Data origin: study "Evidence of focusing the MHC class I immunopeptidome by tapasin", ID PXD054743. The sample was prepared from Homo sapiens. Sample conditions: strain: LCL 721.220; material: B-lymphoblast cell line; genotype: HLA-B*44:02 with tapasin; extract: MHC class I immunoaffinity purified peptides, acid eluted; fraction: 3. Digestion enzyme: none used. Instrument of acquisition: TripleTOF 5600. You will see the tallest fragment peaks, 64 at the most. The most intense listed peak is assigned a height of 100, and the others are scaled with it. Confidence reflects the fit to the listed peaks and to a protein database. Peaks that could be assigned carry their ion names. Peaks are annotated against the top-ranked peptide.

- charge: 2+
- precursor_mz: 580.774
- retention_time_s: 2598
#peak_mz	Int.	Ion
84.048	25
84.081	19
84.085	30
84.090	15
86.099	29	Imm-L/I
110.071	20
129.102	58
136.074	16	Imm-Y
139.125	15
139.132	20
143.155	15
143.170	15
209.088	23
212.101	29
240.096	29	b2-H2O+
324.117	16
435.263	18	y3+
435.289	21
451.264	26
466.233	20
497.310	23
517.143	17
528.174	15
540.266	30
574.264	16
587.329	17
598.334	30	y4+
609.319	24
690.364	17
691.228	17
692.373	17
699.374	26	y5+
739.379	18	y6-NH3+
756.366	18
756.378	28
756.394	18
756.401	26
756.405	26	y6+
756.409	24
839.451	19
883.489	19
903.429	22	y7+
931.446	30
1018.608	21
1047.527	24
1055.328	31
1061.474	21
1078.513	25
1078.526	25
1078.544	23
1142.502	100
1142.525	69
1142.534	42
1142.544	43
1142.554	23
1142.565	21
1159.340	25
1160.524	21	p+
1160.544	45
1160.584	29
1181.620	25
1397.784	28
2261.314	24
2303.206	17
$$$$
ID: QEM[+15.9949]GTYLRF
Confidence: 90%
Modifications: oxidation on M3 | Theoretical neutral mass: 1159.5332 Da | Matched intensity: 14% | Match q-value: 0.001 | Order taken from the database: Q1-E2, L7-F9